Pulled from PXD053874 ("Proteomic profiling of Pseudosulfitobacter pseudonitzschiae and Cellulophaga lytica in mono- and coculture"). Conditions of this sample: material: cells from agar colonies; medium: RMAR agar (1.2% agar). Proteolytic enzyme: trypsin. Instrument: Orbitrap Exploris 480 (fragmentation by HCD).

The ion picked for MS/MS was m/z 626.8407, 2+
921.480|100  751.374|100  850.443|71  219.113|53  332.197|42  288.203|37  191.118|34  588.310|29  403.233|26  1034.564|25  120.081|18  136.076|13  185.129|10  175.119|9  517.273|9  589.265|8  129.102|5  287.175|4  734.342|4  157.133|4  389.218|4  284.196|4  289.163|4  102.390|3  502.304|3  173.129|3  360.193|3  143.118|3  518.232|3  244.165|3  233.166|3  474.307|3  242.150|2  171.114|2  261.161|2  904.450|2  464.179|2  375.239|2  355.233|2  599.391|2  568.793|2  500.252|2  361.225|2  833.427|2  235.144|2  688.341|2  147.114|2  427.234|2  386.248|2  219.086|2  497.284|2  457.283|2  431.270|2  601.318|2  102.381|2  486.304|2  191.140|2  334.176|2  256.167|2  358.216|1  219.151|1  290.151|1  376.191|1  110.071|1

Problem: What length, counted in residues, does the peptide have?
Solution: 11 amino acid residues.

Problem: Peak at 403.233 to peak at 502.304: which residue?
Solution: The step is 99.071; valine (V) has residue mass 99.068 and matches it.

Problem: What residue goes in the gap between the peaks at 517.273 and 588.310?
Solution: They sit 71.037 apart, and that matches alanine (A) (residue mass 71.037).

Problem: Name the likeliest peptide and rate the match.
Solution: AFIAVYANDIR
Match probability: 0.99
Other candidates: -

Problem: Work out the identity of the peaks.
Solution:
  921.48 y8
  751.37 y6
  850.44 b8
  219.11 b2
  332.20 b3
  288.20 y2
  191.12 a2
  588.31 y5
  403.23 b4
  1034.56 y9
  120.08 Imm-F
  136.08 Imm-Y
  185.13 IA internal
  175.12 y1
  517.27 y4
  734.34 y6-NH3
  157.13 IA-CO internal
  284.20 IAV internal
  502.30 b5
  143.12 AV-CO internal
  233.17 FI-CO internal
  474.31 a5
  171.11 AV internal
  261.16 FI internal
  904.45 y8-NH3
  464.18 YAND internal
  375.24 a4
  500.25 y4-NH3
  833.43 b8-NH3
  334.18 AVY internal
  376.19 y6++

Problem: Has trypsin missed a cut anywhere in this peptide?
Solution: Count: 0.

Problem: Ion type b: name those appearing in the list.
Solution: b2, b3, b4, b5 and b8.

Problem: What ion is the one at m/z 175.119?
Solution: The annotation at m/z 175.119 is y1, which stands for the last residue (R), charge 1+.

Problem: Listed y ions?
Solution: y1, y2, y4, y5, y6, y8 and y9.